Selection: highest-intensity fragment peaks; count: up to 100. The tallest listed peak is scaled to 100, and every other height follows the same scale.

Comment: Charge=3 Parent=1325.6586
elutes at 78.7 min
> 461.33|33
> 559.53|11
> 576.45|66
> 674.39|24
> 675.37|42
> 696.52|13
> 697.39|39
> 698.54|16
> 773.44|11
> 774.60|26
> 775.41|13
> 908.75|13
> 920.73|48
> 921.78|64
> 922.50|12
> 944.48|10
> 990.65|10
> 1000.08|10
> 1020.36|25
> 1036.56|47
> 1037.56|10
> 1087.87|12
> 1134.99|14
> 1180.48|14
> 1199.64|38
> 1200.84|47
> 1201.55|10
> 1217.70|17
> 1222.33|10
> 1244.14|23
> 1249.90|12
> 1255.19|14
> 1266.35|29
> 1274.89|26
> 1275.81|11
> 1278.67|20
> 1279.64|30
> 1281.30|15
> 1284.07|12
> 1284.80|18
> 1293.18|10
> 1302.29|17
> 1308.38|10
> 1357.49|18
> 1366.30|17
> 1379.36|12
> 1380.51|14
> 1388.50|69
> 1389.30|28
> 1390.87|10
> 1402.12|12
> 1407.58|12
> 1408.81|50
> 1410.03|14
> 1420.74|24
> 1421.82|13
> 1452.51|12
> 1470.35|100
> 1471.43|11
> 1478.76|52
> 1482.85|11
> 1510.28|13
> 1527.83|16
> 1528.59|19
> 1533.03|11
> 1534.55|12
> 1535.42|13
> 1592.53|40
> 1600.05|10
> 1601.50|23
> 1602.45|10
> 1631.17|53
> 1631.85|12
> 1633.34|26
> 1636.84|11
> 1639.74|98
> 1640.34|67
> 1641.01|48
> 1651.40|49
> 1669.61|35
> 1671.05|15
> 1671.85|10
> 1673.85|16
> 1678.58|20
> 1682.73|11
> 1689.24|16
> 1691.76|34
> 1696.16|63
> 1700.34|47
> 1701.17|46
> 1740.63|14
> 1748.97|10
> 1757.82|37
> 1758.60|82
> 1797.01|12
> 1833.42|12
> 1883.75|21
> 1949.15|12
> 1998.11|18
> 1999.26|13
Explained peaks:
y4: 461.33
y5: 576.45
y6: 675.37
y7: 774.60
y8: 921.78
y12: 1279.64
y13: 1408.81
y17: 1797.01
y20: 1998.11
y28(2+): 1388.50
y29(2+): 1470.35
y32(2+): 1639.74
b6: 697.39
b9: 1036.56
b10: 1199.64
b28(2+): 1420.74
b30(2+): 1527.83
b31(2+): 1601.50
b33(2+): 1700.34
b34(2+): 1757.82
b15-H2O: 1671.05
b31-H2O(2+): 1592.53
b34-H2O(2+): 1748.97
y33(2+) or y16: 1696.16
b6 M+1: 698.54
y7 M+1: 775.41
b9 M+1: 1037.56
b15-H2O M+1: 1671.85
y20 M+1: 1999.26
Peptide call: LKNDILPLEYPYGTASTTGGSTSTVEGSDVFVVN[Deamidated]GQTR
Confidence: 0.90
Formula: C173H272N44O63; Precursor neutral mass: 3973.954 Da; Order taken from the database: L1-L6, P7-E9, P11-T18, G19-S21, T22-V25, G27-S28, D29-V30, G35-R38

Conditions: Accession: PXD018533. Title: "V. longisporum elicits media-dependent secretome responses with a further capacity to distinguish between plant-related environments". Organism of origin: Verticillium longisporum. Supernatant proteins precipitated with TCA/acetone, separated by 12% SDS-PAGE, lanes cut into ten slices, in-gel trypsin digestion; C18 PepMap nano-LC with LTQ Velos Pro MS/MS; Proteome Discoverer Sequest/Mascot search, spectral counting. The sample: strain: Vl43; material: culture supernatant (exoproteome); medium: simulated xylem medium; time: 4 days in test medium after 4 days pre-culture. Enzymatic digestion was performed using trypsin. These are CID spectra acquired on LTQ Orbitrap Velos. Fragments were measured at unit resolution, so match them within 0.5 m/z.